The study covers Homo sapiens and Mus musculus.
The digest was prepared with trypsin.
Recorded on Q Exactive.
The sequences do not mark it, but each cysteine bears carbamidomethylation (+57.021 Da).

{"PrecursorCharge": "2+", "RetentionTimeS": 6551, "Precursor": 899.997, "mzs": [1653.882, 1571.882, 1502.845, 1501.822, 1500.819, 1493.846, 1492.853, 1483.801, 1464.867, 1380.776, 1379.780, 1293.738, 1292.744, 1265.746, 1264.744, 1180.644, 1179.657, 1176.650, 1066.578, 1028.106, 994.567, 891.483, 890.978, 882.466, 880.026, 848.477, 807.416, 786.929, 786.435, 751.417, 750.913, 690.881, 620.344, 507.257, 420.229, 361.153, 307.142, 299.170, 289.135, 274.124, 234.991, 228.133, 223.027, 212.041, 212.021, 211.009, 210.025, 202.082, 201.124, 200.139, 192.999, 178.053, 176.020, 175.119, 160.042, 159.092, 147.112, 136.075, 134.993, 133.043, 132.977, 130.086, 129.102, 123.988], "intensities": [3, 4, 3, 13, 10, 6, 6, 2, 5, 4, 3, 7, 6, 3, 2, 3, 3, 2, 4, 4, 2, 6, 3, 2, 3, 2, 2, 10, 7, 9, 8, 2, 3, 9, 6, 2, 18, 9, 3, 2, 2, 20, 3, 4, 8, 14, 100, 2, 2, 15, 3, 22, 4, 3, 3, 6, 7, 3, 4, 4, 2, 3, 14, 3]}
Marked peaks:
  147.112 y1 +K
  307.142 y2 +C
  420.229 y3 +L
  507.257 y4 +S
  620.344 y5 +I
  1176.650 y10
  1500.819 y13 +PNI
  750.913 y13^2
  1571.882 y14 +A
  786.435 y14^2
  228.133 b2 +NI
  299.170 b3 +A
  1066.578 b10
  1179.657 b11 +I
  1292.744 b12 +I
  1379.780 b13 +S
  1492.853 b14 +L
  129.102 y1-H2O
  130.086 y1-NH3
  289.135 y2-H2O
  1483.801 y13-NH3
  848.477 b8-H2O
  200.139 a2
  1264.744 a12
  1464.867 a14
  890.978 parent-H2O^2
  891.483 parent-NH3^2
  361.153 internal-SLC
  133.043 immonium C(cam)
  751.417 y13^2+i
  1265.746 a12+i
  1293.738 b12+i
  1380.776 b13+i
  1493.846 b14+i
  1501.822 y13+i
Top candidate: NIAPNISRAEIISLCK
Certainty: very high
Alternatives: none close
Calculated mass: 1797.9771 Da
Bond coverage: 9 of 15
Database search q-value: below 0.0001
Order taken from the database: N1-I2, P4-I6, S7-E10